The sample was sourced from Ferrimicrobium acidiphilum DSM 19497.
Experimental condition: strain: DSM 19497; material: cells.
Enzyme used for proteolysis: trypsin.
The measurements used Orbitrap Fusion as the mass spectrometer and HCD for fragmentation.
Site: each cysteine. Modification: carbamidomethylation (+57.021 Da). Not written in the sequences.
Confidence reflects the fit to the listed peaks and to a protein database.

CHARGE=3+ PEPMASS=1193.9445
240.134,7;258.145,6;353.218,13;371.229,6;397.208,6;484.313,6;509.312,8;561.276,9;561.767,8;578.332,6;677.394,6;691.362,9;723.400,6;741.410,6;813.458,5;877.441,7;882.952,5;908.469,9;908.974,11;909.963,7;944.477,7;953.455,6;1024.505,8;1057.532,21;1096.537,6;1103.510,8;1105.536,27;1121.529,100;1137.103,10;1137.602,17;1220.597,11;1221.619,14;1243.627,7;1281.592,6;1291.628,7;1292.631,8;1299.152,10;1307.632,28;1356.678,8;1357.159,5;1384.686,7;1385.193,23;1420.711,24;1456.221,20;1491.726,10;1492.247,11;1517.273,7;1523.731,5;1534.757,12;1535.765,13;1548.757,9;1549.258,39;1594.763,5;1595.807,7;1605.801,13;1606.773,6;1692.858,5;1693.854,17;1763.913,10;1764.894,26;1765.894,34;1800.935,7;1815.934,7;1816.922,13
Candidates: no peptide assigned
Precursor neutral mass: 3578.812 Da